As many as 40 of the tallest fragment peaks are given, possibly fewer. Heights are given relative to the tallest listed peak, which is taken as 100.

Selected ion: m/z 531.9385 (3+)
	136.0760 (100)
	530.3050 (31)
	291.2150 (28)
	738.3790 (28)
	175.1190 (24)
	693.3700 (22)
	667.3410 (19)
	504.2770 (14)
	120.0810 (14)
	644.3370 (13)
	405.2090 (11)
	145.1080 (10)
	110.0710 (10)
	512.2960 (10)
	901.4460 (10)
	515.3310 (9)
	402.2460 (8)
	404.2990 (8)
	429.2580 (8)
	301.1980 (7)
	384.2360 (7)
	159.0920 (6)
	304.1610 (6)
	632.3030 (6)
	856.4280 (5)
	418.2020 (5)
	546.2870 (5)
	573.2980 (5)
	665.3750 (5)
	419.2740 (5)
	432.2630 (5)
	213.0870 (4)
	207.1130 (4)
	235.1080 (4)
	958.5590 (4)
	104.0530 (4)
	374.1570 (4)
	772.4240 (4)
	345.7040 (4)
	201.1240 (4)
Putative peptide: (itraq4)-GVTQYYAYVTER (secure)
Modifications: an iTRAQ 4-plex tag on the N-terminus
Chemical formula: C70[13C]3H108N17[15N]O22
Precursor mass error: -1.2 ppm
Backbone bonds with an ion: 10 of 11
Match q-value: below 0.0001
Protein: Probable ATP-dependent RNA helicase DDX6 (Ddx6, P54823)
Position in protein: 308-319
Species: Mus musculus
Precursor neutral mass: 1592.794 Da
Residues whose order the peaks leave open: G1-V2
Assigned peaks:
175.1190  y1 +R
304.1610  y2 +E
405.2090  y3 +T
504.2770  y4 +V
667.3410  y5 +Y
738.3790  y6 +A
901.4460  y7 +Y
301.1980  b2 +(itraq4)-GV
402.2460  b3 +T
530.3050  b4 +Q
693.3700  b5 +Y
856.4280  b6 +Y
384.2360  b3-H2O
512.2960  b4-H2O
665.3750  a5
201.1240  internal-VT
207.1130  internal-YA-CO
235.1080  internal-YA
136.0760  imm. Y
145.1080  whole tag

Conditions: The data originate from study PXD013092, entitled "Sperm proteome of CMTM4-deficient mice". The specimen is from Mus musculus. Conditions of this sample: material: sperm; itraq mix: Cmtm4 knockout and wild type. Digestion protease: trypsin. MS instrument: Q Exactive.